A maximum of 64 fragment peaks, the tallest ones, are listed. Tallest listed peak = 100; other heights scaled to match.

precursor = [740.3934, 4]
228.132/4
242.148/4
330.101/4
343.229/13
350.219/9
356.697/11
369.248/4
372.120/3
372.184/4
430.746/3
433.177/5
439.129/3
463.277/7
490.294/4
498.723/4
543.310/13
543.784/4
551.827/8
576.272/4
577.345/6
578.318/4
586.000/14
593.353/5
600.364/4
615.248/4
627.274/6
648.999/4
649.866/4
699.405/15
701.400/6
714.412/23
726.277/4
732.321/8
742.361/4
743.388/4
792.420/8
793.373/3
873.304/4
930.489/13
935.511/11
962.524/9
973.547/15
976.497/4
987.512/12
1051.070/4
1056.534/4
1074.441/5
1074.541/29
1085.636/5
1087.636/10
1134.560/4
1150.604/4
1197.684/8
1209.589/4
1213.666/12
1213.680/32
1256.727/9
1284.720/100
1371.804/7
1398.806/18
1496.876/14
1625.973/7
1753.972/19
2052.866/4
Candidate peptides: {"HLVPGAHFLLQALVQEMSGSEASNVPVK": "90%"}
Modifications: none
Elemental formula: C132H212N36O39S
Calculated monoisotopic mass: 2957.5433 Da
Intensity explained: 55%
Cleavages seen: 13 of 27
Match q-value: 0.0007
Peak annotations: VQ internal (228.132); LQ internal (242.148); y(3) (343.229); b(3) (350.219); b(7) 2+ (356.697); b(10) 2+ (543.310); b(13) 2+ (699.405); y(7) (714.412); y(9) (930.489); y(10) (987.512); y(11)-H2O (1056.534); y(11) (1074.541); b(10) (1085.636); b(11) (1213.680); a(12) (1256.727); b(12) (1284.720); b(14) (1496.876); b(16) (1753.972)

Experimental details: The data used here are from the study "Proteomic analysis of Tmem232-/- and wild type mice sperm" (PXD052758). Material from Mus musculus was analysed. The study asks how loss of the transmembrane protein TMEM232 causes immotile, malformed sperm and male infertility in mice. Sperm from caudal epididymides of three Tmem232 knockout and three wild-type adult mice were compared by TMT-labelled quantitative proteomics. Sample conditions: material: sperm from caudal epididymis; time: 8 weeks old; multiplexed genotypes: Tmem232 knockout and wild type. The peptides come from proteins digested with trypsin. The experiment used timsTOF Pro as its mass spectrometer. Fragments with a clear isotope pattern were recalculated as singly charged ions.